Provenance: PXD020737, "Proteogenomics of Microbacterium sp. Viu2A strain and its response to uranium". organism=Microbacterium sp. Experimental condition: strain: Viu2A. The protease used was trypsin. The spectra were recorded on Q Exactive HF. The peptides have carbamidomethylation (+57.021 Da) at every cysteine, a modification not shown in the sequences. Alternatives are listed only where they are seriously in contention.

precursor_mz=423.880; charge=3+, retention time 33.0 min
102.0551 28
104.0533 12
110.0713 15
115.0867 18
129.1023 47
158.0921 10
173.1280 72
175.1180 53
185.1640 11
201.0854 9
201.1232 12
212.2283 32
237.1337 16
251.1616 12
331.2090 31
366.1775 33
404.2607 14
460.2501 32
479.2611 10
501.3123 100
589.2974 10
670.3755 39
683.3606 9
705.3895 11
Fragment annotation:
- y(1), 175.1180
- y(3), 331.2090
- y(4), 460.2501
- y(5), 589.2974
- b(2), 237.1337
- b(3), 366.1775
- b(4), 479.2611
- y(1)-NH3, 158.0921
- Imm-E, 102.0551
- Imm-M, 104.0533
- Imm-H, 110.0713
First choice: VHEIMAEEGVR (near certain, 99%)
Modified residues: none | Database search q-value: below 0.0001 | Neutral mass: 1268.618 Da | Order not shown by the fragments: V1-H2, M5-A6, G9-V10